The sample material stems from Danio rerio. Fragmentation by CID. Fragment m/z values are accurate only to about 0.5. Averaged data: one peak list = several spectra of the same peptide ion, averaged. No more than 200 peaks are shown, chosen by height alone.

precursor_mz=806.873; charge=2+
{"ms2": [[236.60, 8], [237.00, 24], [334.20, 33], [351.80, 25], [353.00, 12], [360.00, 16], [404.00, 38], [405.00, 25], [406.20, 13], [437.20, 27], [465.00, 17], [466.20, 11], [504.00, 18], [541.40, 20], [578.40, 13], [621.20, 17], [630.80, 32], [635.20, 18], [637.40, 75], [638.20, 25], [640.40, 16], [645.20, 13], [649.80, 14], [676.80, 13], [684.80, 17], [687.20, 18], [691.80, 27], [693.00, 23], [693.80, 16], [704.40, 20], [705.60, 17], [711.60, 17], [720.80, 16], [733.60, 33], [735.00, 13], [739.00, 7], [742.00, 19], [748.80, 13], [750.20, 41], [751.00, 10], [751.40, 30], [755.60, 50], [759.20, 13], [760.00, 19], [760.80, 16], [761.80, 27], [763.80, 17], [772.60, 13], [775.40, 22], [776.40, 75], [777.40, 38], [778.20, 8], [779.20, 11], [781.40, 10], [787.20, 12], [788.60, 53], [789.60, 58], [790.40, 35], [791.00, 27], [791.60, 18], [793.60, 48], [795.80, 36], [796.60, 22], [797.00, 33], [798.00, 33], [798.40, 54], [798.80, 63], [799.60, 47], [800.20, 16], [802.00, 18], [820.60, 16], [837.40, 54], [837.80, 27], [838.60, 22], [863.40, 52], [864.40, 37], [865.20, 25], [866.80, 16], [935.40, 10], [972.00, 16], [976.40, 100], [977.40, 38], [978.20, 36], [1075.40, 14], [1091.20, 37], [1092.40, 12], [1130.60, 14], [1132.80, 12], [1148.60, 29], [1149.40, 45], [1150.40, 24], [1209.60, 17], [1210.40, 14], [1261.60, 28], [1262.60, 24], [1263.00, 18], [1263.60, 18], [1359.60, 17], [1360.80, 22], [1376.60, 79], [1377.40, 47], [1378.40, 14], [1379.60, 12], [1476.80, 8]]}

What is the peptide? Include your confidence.
HVDIGDLSPC[Carbamidomethyl]DTQR
Conf.: 0.99

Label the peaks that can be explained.
404.00 → y3
776.40 → y6
863.40 → y7
976.40 → y8
1091.20 → y9
1148.60 → y10
1261.60 → y11
1376.60 → y12
237.00 → b2
637.40 → b6
750.20 → b7
837.40 → b8
1209.60 → b11
759.20 → y6-NH3
1359.60 → y12-NH3
334.20 → b3-H2O
437.20 → a4
798.00 → precursor-H2O²⁺
777.40 → y6 13C
864.40 → y7 13C
977.40 → y8 13C
1210.40 → b11 13C
1262.60 → y11 13C
1377.40 → y12 13C

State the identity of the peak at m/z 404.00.
m/z 404.00 corresponds to y3, i.e. the last 3 residues (TQR), charge 1+.

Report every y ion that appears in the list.
y3, y6, y7, y8, y9, y10, y11 and y12.

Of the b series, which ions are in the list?
b2, b6, b7, b8 and b11.